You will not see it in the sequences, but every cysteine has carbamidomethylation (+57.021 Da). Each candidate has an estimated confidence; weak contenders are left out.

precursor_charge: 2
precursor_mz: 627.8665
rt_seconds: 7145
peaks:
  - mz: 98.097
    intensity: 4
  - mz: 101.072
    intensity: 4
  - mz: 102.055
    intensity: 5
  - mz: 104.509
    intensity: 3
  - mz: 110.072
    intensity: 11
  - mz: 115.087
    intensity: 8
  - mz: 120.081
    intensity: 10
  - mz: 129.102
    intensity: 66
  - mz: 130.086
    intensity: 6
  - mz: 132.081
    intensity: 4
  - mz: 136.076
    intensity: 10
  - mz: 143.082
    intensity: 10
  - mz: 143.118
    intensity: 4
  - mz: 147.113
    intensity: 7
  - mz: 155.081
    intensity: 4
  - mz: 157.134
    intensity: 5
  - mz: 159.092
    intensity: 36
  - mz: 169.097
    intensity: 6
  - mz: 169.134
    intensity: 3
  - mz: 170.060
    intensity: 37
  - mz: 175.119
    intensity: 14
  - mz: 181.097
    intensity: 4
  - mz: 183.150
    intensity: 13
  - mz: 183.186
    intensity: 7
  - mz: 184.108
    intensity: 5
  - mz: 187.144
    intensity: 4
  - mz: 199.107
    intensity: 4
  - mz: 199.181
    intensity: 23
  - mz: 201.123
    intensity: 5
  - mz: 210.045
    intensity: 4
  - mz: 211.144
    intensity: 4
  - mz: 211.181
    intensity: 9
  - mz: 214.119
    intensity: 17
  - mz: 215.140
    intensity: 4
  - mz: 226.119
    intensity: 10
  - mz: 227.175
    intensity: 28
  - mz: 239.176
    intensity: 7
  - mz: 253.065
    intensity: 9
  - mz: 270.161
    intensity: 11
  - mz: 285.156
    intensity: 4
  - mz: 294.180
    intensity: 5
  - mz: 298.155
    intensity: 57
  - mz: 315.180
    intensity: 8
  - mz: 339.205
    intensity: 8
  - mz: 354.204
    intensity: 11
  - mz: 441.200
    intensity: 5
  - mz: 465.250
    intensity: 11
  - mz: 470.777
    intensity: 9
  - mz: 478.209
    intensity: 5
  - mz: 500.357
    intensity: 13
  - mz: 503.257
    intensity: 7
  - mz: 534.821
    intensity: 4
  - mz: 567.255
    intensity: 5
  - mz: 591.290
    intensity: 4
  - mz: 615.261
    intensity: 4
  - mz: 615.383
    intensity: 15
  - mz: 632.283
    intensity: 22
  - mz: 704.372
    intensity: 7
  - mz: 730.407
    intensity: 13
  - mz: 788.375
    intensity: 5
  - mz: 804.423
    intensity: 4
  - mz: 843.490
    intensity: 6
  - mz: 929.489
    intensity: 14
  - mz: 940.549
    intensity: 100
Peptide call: LIVPQLINGCK
Probability: 90%
Molecular formula: C56H99N15O15S
Theoretical neutral mass: 1253.7166 Da
Precursor error: +1.5 ppm
Share of listed intensity explained: 23%
Backbone bonds with an ion: 6 of 10
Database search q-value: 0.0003
Precursor neutral mass: 1253.718 Da
Stretches of unproven order: P4-Q5, N8-C10
Identified fragments:
129.102  y1-H2O
227.175  b2
199.181  a2
929.489  y8
465.250  y8 2+
147.113  y1
704.372  y6
130.086  y1-NH3
478.209  y4
591.290  y5
101.072  immonium Q

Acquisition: Species in the dataset: Caenorhabditis elegans and Homo sapiens. Digested with trypsin. Recorded with HCD fragmentation (instrument: Q Exactive HF).